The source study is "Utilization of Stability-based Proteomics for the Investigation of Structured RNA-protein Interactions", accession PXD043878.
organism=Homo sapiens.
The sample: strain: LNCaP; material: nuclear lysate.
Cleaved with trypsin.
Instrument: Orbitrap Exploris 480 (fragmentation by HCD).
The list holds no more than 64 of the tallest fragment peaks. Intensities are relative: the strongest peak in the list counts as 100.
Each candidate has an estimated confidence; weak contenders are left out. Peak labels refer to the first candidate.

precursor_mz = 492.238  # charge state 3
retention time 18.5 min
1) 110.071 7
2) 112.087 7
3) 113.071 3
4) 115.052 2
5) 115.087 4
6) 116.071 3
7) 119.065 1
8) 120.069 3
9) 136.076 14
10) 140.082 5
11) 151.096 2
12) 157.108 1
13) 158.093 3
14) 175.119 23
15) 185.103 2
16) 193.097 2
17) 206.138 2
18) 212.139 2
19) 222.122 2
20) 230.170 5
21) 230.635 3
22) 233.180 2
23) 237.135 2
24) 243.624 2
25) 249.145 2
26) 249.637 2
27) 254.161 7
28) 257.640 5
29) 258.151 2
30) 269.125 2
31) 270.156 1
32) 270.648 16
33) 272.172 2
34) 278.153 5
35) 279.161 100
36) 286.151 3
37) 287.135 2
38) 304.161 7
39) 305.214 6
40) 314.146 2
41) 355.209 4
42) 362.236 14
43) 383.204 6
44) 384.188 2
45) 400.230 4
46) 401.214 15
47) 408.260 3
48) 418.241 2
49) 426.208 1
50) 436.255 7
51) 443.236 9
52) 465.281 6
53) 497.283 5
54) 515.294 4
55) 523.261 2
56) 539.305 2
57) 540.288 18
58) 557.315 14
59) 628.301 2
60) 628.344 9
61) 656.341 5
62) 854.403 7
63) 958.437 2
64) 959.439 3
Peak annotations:
175.119,y1
304.161,y2
230.635,y3++
557.315,y4
279.161,y4++
436.255,b1
656.341,b3
157.108,y1-H2O
158.093,y1-NH3
286.151,y2-H2O
287.135,y2-NH3
443.236,y3-NH3
222.122,y3-NH3++
539.305,y4-H2O
540.288,y4-NH3
270.156,y4-H2O++
270.648,y4-NH3++
854.403,b5-CH4SO
408.260,a1
465.281,a2
628.344,a3
254.161,int(PR)
383.204,int(PRE)
112.087,immonium R-NH3
136.076,immonium Y
305.214,whole tag
Match: [+304.2071]-MGYM[+15.9949]DPRER (99%)
Calculated monoisotopic mass: 1473.7029 Da
Share of listed intensity explained: 69%
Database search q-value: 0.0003
From protein: Splicing factor, proline- and glutamine-rich (SFPQ, P23246)
Observed mass: 1473.692 Da
Stretches of unproven order: G2-Y3, M4-D5